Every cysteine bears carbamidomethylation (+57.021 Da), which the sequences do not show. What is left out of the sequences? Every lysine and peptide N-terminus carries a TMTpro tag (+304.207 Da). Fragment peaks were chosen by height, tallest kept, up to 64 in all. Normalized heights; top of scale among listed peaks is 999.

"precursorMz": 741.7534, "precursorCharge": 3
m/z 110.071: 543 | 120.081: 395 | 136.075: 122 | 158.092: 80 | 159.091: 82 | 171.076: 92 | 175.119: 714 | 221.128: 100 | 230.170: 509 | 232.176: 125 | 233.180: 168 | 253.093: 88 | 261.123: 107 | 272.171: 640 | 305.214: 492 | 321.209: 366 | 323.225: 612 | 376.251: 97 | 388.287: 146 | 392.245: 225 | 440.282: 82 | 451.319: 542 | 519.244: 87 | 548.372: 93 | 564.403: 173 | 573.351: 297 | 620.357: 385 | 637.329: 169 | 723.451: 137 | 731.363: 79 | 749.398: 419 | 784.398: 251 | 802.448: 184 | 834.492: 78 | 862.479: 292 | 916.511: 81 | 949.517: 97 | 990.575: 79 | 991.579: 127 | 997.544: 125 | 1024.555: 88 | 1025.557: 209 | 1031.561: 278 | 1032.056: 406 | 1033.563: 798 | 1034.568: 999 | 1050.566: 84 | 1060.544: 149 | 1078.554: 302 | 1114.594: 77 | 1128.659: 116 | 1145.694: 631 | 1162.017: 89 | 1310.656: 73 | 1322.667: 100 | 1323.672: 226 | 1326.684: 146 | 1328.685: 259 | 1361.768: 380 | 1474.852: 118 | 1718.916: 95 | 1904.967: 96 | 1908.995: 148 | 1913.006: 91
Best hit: SLDEISQ[+0.9840]PAQELKR, probability 99%
Molecular formula: C84[13C]14H165N21[15N]4O32; Precursor mass error: -0.9 ppm; Share of listed intensity explained: 34%; Bonds covered: 8 of 13; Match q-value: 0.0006; Protein: Collagen alpha-3(VI) chain (COL6A3, P12111); Organism: Homo sapiens; Observed mass: 2222.238 Da; Order not shown by the fragments: P8-K13
Labelled peaks:
  175.12 y1 +R
  1145.69 y7
  573.35 y7^2
  1361.77 y9 +SQ[+0.9840]
  1474.85 y10 +I
  802.45 y11^2 +E
  1718.92 y12 +D
  916.51 y13^2 +L
  392.25 b1 +S
  620.36 b3 +LD
  749.40 b4 +E
  862.48 b5 +I
  949.52 b6 +S
  1078.55 b7 +Q[+0.9840]
  158.09 y1-NH3
  1128.66 y7-NH3
  1060.54 b7-H2O
  834.49 a5
  1050.57 a7
  305.21 intact tag

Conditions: The biological source of the sample is Homo sapiens. Digestion: trypsin. Fragmentation was carried out by HCD, with Orbitrap Exploris 480 as the instrument.